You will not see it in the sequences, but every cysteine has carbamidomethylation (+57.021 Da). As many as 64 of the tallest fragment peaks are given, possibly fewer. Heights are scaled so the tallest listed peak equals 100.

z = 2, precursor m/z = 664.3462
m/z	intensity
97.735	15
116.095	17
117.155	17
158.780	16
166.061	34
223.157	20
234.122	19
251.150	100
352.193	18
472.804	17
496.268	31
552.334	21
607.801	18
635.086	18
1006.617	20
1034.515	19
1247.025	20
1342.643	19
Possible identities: {"IHTDIASGAISDK": 0.90}
Molecular formula: C56H94N16O21
Precursor mass error: -0.1 ppm
Bonds covered: 3 of 12
Protein match: Aspartokinase (thrA, A0A060HPC4)
Organism: Nitrososphaera viennensis
Order taken from the database: D4-K13
Annotation: b2 = 251.150; a2 = 223.157; y12(2+) = 607.801; b3 = 352.193

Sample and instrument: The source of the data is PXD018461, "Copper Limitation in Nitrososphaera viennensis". The sample is from Nitrososphaera viennensis EN76. Sample conditions: strain: EN76; material: cells; treatment: copper limitation (TETA chelator); time: 13 days; extract: TRIzol protein extract. Digestion of the proteins employed trypsin. The peptides were measured on Q Exactive Plus. Processing: isotope clusters collapsed and converted to charge 1; other peaks left as measured.